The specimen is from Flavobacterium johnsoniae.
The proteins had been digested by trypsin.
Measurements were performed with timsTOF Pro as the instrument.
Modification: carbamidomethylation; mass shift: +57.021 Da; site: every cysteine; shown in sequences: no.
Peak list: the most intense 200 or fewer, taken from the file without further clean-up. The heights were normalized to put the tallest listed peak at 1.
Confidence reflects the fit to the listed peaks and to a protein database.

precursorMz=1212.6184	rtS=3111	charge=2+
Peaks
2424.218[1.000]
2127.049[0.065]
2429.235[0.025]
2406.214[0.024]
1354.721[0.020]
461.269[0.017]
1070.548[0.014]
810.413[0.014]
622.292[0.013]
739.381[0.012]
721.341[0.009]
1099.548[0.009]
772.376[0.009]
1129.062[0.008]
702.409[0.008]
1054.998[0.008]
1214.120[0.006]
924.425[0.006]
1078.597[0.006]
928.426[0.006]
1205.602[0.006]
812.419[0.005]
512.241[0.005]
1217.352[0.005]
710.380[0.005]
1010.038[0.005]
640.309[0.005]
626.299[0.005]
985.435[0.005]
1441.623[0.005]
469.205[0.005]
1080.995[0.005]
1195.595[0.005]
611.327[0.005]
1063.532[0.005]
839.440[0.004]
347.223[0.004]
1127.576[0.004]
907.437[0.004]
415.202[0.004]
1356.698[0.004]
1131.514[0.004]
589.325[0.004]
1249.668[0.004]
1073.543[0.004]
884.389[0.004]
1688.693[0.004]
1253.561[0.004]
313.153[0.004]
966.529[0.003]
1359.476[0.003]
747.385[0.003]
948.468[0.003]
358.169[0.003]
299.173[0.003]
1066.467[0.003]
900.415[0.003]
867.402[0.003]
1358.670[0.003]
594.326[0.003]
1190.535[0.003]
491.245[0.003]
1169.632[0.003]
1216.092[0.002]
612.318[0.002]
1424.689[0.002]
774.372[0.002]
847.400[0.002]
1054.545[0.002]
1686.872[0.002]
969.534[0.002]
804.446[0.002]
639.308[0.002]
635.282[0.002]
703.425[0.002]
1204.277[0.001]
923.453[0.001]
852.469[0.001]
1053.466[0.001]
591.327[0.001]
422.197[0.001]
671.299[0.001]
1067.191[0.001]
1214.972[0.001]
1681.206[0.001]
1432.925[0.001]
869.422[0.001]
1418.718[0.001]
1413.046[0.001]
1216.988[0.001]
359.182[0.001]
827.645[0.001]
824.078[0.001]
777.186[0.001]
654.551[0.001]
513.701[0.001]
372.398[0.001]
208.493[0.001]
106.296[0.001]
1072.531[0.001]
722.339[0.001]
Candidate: AVGAPENVANFWTTYTLQNTVK
P(correct): 60%
Neutral mass: 2423.222 Da
Peak identities:
| m/z | ion |
|---|---|
| 299.173 | b(4) |
| 347.223 | y(3) |
| 461.269 | y(4) |
| 589.325 | y(5) |
| 622.292 | b(7)-NH3 |
| 639.308 | b(7) |
| 702.409 | y(6) |
| 721.341 | b(8)-NH3 |
| 722.339 | b(8)-NH3 isotope |
| 923.453 | b(10) |
| 966.529 | y(8) |
| 1054.545 | y(18)-H2O++ |
| 1054.998 | y(18)-NH3++ |
| 1063.532 | y(18)++ |
| 1127.576 | y(20)++ |
| 1354.721 | y(11) |
| 1686.872 | y(14) |
| 2424.218 | prec |